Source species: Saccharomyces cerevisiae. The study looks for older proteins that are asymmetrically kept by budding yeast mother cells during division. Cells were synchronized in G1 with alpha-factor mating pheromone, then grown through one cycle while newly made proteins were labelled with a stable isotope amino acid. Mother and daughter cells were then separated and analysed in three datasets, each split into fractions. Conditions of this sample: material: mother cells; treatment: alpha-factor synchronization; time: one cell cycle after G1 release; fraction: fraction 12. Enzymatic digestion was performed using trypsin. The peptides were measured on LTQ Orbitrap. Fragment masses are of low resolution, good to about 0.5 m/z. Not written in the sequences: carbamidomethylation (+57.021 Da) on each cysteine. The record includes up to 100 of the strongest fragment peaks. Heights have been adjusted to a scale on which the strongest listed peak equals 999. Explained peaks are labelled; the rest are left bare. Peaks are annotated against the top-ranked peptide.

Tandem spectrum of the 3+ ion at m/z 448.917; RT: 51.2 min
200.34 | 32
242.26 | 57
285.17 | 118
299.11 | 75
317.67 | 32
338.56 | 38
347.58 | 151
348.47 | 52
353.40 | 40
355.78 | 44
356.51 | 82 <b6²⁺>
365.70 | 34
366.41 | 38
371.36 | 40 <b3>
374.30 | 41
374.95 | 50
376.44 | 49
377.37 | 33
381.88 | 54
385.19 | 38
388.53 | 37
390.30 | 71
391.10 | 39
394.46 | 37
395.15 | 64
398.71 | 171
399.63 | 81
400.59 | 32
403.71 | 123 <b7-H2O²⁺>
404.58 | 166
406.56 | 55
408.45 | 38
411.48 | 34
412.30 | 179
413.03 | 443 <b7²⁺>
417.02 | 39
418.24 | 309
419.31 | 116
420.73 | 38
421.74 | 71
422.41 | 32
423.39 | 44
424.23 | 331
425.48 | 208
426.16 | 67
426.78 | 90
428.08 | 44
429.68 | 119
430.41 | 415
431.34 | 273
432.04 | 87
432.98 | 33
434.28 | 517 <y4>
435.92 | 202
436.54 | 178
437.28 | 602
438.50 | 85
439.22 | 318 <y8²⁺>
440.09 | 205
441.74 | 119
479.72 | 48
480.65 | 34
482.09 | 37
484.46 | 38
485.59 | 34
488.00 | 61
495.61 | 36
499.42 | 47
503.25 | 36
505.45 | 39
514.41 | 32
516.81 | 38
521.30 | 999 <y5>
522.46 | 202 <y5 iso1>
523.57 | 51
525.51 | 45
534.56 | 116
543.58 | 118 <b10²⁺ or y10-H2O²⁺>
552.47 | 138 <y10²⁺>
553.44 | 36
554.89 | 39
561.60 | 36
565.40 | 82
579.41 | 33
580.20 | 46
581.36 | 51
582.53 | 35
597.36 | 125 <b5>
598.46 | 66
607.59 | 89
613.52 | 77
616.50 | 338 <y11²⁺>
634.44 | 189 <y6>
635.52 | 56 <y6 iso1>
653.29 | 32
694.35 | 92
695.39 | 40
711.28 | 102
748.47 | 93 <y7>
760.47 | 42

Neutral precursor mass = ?
1343.729 Da, the result of (m/z minus 1.00728) times 3.

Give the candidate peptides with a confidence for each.
LKEPENLSSSLK (firm)

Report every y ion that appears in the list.
y4, y5, y6, y7, y8, y10 and y11.

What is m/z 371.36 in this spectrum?
The peak at m/z 371.36 belongs to b3, i.e. the first 3 residues (LKE), charge 1+.

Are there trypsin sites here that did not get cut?
It contains 1, located after K2.

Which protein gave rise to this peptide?
Serine/threonine-protein kinase STE20 (STE20, Q03497), residues 834 to 845.